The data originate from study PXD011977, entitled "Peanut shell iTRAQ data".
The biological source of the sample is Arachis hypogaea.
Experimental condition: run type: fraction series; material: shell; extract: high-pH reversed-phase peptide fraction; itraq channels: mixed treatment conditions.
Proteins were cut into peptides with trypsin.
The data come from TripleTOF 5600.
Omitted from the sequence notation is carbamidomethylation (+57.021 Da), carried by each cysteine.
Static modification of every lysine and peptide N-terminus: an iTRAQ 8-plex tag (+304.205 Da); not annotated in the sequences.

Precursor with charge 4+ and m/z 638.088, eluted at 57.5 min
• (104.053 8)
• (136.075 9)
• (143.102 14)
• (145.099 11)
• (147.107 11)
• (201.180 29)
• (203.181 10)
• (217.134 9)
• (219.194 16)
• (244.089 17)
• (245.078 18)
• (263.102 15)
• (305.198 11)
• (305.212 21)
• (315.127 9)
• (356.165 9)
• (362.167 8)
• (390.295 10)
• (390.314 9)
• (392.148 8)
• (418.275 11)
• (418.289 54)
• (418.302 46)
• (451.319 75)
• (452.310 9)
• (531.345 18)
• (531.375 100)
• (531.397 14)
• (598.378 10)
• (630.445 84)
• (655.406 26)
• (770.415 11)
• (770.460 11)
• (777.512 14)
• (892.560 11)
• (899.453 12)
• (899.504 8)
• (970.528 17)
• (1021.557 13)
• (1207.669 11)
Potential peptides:
  ILVFDEADQMLAEDGFK: 0.99
Modifications: only the fixed ones
Theoretical neutral mass: 2548.3345 Da
Explained intensity: 60%
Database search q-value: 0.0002
Observed mass: 2548.323 Da
Stretches of unproven order: E6-D8, Q9-L11, A12-D14
What each peak is: 531.375 [b2], 630.445 [b3], 451.319 [y1], 418.302 [b1], 655.406 [y3], 305.212 [whole tag], 245.078 [internal-DE], 970.528 [y6], 263.102 [internal-FD], 777.512 [b4], 892.560 [b5], 1207.669 [b8], 598.378 [y2], 390.295 [a1], 315.127 [internal-ADQ], 392.148 [internal-FDE], 104.053 [imm M]